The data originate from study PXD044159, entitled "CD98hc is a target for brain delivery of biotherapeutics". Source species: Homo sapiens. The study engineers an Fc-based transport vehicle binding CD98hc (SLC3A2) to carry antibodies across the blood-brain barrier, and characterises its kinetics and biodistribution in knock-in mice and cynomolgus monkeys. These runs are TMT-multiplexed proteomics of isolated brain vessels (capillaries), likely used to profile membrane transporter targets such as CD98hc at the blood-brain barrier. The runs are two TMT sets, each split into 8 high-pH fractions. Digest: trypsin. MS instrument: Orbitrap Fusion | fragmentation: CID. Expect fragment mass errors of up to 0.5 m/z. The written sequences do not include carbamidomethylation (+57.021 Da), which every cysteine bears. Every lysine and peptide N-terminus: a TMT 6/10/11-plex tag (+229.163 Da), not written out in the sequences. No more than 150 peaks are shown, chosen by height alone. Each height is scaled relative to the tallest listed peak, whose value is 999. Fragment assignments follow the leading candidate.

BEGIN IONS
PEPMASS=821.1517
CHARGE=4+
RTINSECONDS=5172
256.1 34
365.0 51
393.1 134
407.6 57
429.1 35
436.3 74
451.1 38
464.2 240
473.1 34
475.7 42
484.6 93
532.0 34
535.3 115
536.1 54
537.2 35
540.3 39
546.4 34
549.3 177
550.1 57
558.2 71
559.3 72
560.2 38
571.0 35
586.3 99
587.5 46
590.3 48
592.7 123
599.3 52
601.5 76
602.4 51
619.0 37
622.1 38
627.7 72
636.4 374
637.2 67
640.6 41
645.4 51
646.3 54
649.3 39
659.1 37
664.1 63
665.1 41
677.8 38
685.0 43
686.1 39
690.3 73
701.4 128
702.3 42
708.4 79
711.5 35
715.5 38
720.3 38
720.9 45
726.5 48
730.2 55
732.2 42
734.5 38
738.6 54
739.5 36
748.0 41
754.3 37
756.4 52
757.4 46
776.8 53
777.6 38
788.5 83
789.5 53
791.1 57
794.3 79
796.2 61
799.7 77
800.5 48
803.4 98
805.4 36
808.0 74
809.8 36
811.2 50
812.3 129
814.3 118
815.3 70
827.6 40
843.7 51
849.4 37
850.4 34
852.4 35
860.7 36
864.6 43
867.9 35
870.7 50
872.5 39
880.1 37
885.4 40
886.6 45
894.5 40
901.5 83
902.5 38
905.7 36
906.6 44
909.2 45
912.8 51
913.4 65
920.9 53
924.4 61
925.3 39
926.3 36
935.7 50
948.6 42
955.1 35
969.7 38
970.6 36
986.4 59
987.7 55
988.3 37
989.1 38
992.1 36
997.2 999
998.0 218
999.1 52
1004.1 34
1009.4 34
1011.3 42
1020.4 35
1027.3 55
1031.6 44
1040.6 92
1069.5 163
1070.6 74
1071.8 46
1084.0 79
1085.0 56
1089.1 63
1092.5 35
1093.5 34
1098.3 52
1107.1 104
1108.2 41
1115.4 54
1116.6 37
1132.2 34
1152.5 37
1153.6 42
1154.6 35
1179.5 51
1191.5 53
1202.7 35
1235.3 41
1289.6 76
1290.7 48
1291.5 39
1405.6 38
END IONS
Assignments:
559.3  y5
646.3  y6 +S
814.3  y8 +PA
901.5  y9 +S
1069.5  y11 +PA
535.3  y11++
997.2  y20++
1040.6  y21++ +S
586.3  b4
701.4  b5 +D
885.4  b7 +PS
986.4  b8 +T
1289.6  b11 +ESS
1107.1  b20++
636.4  b11-H2O++
587.5  b4 M+1
702.3  b5 M+1
815.3  y8 M+1
902.5  y9 M+1
1070.6  y11 M+1
1290.7  b11 M+1
Proposed peptides:
1. ASVVDPSTESSPAPQEGSEQPASPASPLSSR (almost certain, 99%)
Modifications: only the fixed ones
Monoisotopic mass: 3280.5898 Da
Intensity explained: 30%
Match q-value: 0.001
Organism: Homo sapiens
Measured neutral mass: 3280.578 Da